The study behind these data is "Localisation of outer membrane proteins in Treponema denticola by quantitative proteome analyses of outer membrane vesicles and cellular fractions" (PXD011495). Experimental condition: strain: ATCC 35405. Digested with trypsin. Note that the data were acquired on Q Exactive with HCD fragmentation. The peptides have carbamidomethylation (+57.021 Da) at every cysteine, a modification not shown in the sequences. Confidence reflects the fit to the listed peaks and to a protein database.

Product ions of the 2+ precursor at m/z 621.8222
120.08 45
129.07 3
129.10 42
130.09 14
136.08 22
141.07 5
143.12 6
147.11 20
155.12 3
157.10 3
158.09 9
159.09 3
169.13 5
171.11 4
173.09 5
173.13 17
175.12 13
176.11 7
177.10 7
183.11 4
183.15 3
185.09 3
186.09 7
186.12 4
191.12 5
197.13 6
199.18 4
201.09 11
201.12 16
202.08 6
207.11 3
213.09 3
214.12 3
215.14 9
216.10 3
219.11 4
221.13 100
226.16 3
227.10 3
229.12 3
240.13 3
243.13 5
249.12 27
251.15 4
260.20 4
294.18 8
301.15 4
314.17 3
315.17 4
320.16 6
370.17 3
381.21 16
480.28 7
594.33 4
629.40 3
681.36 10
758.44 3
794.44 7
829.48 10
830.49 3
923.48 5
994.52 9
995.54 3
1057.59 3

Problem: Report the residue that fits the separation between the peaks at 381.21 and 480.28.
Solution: The gap is 99.07, which matches valine (V), residue mass 99.07.

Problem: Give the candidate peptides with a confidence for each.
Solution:
- TFAELSNVSFK (prob. 99%)

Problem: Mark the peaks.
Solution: F immonium (120.08), y1-H2O (129.10), y1-NH3 (130.09), y1 (147.11), internal AE-CO (173.09), internal LS-CO (173.13), internal LS-H2O (183.11), internal NV-CO (186.12), internal FA-CO (191.12), internal AE (201.09), internal LS (201.12), internal SN (202.08), internal NV (214.12), internal EL-CO (215.14), internal FA (219.11), a2 (221.13), internal EL (243.13), b2 (249.12), y2 (294.18), internal SNV (301.15), internal AEL (314.17), internal LSN (315.17), b3 (320.16), y3 (381.21), y4 (480.28), y5 (594.33), y6 (681.36), y7 (794.44), y8 (923.48), y9 (994.52)

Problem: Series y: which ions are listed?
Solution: y1, y2, y3, y4, y5, y6, y7, y8 and y9.

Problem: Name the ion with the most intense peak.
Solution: Ion a2 is the peak at m/z 221.13: the first 2 residues (TF), charge 1+, minus CO.

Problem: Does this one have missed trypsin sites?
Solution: None present.